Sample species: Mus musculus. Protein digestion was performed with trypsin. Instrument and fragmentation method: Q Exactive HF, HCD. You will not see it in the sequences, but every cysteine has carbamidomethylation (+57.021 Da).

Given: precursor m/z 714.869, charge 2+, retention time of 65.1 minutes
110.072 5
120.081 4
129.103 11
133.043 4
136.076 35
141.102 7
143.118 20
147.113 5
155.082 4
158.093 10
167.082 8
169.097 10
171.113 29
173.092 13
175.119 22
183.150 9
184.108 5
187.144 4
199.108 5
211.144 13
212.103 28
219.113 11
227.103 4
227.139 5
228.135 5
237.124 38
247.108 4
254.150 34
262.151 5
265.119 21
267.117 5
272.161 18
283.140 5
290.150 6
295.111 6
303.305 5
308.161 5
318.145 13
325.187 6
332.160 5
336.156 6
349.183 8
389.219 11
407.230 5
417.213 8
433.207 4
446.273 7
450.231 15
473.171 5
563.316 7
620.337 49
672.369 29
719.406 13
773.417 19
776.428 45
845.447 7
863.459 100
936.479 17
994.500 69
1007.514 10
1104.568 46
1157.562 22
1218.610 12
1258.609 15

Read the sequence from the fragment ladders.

The precursor is at m/z 714.869, its charge is 2+, and its neutral mass is 1427.723 Da.

For the y series, read from the C-terminus and start from water plus a proton (19.018):
y1 175.119: +156.101 = R
y2 262.151: +87.032 = S
y3 349.183: +87.032 = S
y4 450.231: +101.048 = T
y5 563.316: +113.085 = L/I
y6 620.337: +57.021 = G
y7 719.406: +99.069 = V
y8 776.428: +57.022 = G
y9 863.459: +87.031 = S
y10 994.500: +131.041 = M
y11 1157.562: +163.062 = Y
y12 1258.609: +101.047 = T
From the final y ion to the whole peptide (MH+): 170.12 = a gap, perhaps A + V, or G + L/I

b series, read from the N-terminus, starting from a proton (1.007):
b2 171.113: +170.106 = a gap, perhaps A + V, or G + L/I
b3 272.161: +101.048 = T

Reading, N- to C-terminus: [170.106]TYMSGVGLTSSR (unresolved stretches are given as masses). Read L as L or I.

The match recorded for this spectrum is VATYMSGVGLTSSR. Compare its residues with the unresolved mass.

VA accounts for the 170.106 gap (calc. 170.106).
Calculated mass 1427.708 Da; observed 1427.723 Da.

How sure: fairly high, 90%
Assigned peaks: 136.076 (imm Y); 143.118 (a(2)); 155.082 (int(AT-H2O)); 158.093 (y(1)-NH3); 171.113 (b(2)); 173.092 (int(AT)); 175.119 (y(1)); 237.124 (int(TY-CO)); 247.108 (int(TY-H2O)); 254.150 (b(3)-H2O); 262.151 (y(2)); 265.119 (int(TY)); 267.117 (int(YM-CO)); 272.161 (b(3)); 295.111 (int(YM)); 318.145 (int(ATY-H2O)); 332.160 (y(3)-NH3); 336.156 (int(ATY)); 349.183 (y(3)); 417.213 (b(4)-H2O); 433.207 (y(4)-NH3); 450.231 (y(4)); 563.316 (y(5)); 620.337 (y(6)); 719.406 (y(7)); 776.428 (y(8)); 845.447 (y(9)-H2O); 863.459 (y(9)); 994.500 (y(10)); 1157.562 (y(11)); 1258.609 (y(12))